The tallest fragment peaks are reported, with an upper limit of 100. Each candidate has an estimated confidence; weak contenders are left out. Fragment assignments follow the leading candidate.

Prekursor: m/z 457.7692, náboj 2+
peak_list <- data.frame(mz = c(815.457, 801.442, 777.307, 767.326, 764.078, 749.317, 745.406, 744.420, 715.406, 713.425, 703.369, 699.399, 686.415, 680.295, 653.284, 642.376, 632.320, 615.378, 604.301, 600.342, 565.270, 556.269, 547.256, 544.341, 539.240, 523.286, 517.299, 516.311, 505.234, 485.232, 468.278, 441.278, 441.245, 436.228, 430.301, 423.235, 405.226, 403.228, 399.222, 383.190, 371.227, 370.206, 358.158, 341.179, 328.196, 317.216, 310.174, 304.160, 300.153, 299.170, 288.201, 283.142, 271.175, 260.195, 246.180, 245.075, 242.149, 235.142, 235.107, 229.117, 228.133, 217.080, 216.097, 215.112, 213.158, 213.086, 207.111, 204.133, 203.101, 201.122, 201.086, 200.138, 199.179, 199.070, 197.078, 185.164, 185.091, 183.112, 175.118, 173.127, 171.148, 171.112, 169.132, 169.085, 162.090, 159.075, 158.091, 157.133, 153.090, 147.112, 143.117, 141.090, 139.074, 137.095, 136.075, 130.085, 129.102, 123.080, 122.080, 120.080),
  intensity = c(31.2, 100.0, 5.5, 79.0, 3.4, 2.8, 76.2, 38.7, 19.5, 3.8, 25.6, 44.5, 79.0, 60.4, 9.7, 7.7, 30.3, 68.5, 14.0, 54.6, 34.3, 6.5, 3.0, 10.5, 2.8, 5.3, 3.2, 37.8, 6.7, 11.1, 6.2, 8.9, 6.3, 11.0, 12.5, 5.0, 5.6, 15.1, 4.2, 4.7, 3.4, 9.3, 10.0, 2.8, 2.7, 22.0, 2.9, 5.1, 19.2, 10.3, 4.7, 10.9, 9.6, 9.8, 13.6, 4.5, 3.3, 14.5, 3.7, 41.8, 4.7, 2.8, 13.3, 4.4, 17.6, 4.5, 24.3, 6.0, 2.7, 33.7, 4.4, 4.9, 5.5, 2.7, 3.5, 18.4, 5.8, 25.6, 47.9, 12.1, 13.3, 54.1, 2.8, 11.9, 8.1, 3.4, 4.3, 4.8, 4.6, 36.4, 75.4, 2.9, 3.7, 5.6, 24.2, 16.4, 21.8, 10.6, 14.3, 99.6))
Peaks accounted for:
y1 147.112
y2 246.180
y3 317.216
y4 430.301
y5 544.341
y6 615.378
y7 686.415
y8 801.442
b2 229.117
b3 300.153
b5 485.232
y1-H2O 129.102
y1-NH3 130.085
a2 201.122
int. ANL 299.170
int. AANL 370.206
Peptide call: IDAANLAVK, near certain, 99%
Modified residues: none; Calculated mass: 913.5233 Da; Bond coverage: 8 of 8; Observed mass: 913.524 Da; Stretches of unproven order: none

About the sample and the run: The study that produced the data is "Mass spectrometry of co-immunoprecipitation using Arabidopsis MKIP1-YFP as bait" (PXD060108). Taxonomy: Arabidopsis thaliana. Recorded for this sample: strain: Col-0; extract: anti-YFP co-immunoprecipitate. Proteins were cut into peptides with trypsin. Source instrument: Q Exactive. Fragments with a clear isotope pattern were recalculated as singly charged ions.